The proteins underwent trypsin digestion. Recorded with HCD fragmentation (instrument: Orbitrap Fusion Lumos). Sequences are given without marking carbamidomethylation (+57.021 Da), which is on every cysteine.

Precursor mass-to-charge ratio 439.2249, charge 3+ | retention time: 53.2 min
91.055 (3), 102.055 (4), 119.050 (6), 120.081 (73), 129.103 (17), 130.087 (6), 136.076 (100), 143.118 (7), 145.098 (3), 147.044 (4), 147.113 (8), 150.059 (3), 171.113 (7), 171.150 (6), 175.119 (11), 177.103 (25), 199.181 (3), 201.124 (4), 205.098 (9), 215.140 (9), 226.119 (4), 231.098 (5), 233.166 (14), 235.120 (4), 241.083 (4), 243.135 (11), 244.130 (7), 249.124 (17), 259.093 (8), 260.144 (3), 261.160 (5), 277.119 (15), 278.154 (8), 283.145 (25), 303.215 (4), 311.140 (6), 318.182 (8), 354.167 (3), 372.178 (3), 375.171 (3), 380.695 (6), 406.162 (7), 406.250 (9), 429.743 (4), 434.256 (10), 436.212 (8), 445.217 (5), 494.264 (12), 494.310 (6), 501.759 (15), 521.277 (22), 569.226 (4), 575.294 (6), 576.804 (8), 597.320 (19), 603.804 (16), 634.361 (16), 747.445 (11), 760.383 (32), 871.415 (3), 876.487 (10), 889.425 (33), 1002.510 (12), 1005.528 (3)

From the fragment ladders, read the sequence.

Precursor record: m/z 439.2249 | charge 3+ | neutral mass 1314.653 Da.

y ions read from the C-terminal end; the starting point is water plus a proton (19.018):
y1 147.113: +128.095 = K
y2 278.154: +131.041 = M
y3 406.250: +128.096 = K
y4 521.277: +115.027 = D
y5 634.361: +113.084 = L/I
y6 747.445: +113.084 = L/I
y7 876.487: +129.042 = E
y8 1005.528: +129.041 = E
MH+ exceeds the last y ion by 310.13, corresponding to a gap that could be F + Y

b series, N-terminal residue first, counted from a proton (1.007):
b2 311.140: +310.133 = a gap that could be F + Y
b4 569.226: +258.086 = possibly E + E

So far the sequence reads {310.133}EELLDKMK, with masses in place of the unread parts. Any L could be I.

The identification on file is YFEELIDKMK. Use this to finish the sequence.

Gap 310.133 -> YF (310.132)
Calculated mass 1314.653 Da; observed 1314.653 Da.

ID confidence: 99%
Fragment ions:
- 102.055: Imm-E
- 120.081: Imm-F
- 129.103: y1-H2O
- 130.087: y1-NH3
- 136.076: Imm-Y
- 147.113: y1
- 215.140: int EL-CO
- 231.098: int EE-CO
- 241.083: int EE-H2O
- 243.135: int EL
- 244.130: int DK
- 249.124: int FE-CO
- 259.093: int EE
- 260.144: y2-H2O
- 277.119: int FE
- 278.154: y2
- 283.145: a2
- 311.140: b2
- 354.167: int EEL-H2O
- 372.178: int EEL
- 375.171: int DKM
- 406.162: int FEE
- 406.250: y3
- 429.743: y7-H2O 2+
- 494.264: y8-H2O 2+
- 521.277: y4
- 569.226: b4
- 576.804: y9 2+
- 634.361: y5
- 747.445: y6
- 876.487: y7
- 1005.528: y8